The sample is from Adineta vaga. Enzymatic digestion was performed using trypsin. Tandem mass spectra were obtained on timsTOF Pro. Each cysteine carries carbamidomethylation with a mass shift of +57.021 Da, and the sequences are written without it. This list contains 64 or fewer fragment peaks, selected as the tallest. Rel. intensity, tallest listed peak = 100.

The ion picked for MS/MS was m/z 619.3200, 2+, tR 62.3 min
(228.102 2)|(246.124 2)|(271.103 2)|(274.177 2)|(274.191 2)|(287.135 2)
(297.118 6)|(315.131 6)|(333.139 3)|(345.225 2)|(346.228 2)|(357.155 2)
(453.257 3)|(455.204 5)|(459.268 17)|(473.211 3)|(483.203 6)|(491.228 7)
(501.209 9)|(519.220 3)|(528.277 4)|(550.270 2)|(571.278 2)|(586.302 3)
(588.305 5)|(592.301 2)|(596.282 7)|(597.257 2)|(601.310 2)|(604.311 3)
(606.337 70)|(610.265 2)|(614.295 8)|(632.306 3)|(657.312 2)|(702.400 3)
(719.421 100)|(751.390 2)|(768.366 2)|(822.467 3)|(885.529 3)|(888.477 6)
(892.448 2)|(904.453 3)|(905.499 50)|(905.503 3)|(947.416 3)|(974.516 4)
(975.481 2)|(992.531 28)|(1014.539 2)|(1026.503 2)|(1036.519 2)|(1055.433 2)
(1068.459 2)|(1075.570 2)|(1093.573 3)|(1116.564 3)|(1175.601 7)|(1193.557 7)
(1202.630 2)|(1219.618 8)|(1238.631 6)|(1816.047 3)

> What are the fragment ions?
274.19 → y2 +VR
345.23 → y3 +A
459.27 → y4 +N
606.34 → y5 +F
719.42 → y6 +L
905.50 → y7 +W
453.26 → y7²⁺
992.53 → y8 +S
1093.57 → y9 +T
333.14 → b4
519.22 → b5 +W
632.31 → b6 +L
702.40 → y6-NH3
888.48 → y7-NH3
974.52 → y8-H2O
1075.57 → y9-H2O
315.13 → b4-H2O
501.21 → b5-H2O
614.30 → b6-H2O
491.23 → a5
604.31 → a6

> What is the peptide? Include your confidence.
#1 SGTSWLFNAVR | 0.99